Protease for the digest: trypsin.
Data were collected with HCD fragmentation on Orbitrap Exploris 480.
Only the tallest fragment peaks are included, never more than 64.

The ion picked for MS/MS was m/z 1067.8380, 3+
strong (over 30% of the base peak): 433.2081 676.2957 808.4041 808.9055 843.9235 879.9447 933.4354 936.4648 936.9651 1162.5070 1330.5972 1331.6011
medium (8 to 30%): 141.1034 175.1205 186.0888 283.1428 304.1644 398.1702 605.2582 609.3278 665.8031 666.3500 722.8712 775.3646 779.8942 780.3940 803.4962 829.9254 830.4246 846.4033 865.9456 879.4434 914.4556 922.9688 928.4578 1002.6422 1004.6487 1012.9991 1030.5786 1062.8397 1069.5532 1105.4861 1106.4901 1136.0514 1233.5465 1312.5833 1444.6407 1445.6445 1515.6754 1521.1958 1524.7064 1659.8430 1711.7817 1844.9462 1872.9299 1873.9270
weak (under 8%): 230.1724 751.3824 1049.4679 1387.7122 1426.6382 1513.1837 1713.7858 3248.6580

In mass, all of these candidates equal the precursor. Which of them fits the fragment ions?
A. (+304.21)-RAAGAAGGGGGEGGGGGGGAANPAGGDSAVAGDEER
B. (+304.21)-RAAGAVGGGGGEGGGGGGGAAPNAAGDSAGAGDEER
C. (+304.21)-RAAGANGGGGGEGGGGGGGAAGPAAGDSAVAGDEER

Candidate A.

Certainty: very high, 99%
Peak identities: 175.12 (y1+), 186.09 (int AN), 283.14 (int ANP), 304.16 (y2+), 398.17 (int PAGGD), 433.21 (y3+), 605.26 (y5+), 665.80 (y14++), 676.30 (y6+), 722.87 (b16++), 751.38 (b17++), 775.36 (y7+), 779.89 (b18++), 780.39 (b18++ M+1), 808.40 (b19++), 808.91 (b19++ M+1), 843.92 (b20++), 846.40 (y8+), 879.44 (b21++), 879.94 (b21++ M+1), 933.44 (y9+), 936.46 (b22++), 936.97 (b22++ M+1), 1030.58 (b10+), 1105.49 (y11+), 1106.49 (y11+ M+1), 1162.51 (y12+), 1233.55 (y13+), 1312.58 (y14-H2O+), 1330.60 (y14+), 1331.60 (y14+ M+1), 1387.71 (b15+), 1426.64 (y15-H2O+), 1444.64 (y15+), 1445.64 (y15+ M+1), 1515.68 (y16+)